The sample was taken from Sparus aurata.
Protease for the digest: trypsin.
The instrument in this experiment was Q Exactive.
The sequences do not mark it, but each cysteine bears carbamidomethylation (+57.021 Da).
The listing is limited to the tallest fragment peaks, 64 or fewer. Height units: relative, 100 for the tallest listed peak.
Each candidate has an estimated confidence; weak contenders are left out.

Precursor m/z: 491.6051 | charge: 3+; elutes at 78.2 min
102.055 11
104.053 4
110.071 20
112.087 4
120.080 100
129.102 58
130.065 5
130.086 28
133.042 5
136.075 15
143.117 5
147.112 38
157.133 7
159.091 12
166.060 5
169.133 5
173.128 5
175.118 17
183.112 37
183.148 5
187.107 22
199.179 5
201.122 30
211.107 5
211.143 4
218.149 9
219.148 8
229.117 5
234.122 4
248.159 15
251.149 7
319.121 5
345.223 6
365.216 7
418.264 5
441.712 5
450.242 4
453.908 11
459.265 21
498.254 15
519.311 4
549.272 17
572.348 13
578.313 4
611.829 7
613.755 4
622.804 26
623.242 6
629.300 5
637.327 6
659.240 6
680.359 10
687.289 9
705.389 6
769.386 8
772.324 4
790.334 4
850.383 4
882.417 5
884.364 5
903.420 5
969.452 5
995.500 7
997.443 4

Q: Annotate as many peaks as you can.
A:
102.055 → immonium E
110.071 → immonium H
112.087 → immonium R-NH3
120.080 → immonium F
129.102 → y1-H2O
130.086 → y1-NH3
147.112 → y1
183.112 → y3++
201.122 → y2-NH3
218.149 → y2
251.149 → b2
365.216 → y3
453.908 → y11+++
498.254 → b8++
611.829 → y10++
680.359 → y11++
995.500 → b8

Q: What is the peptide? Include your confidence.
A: LHRPFQSEIFAK
Match probability: 99%
Other contenders: n/a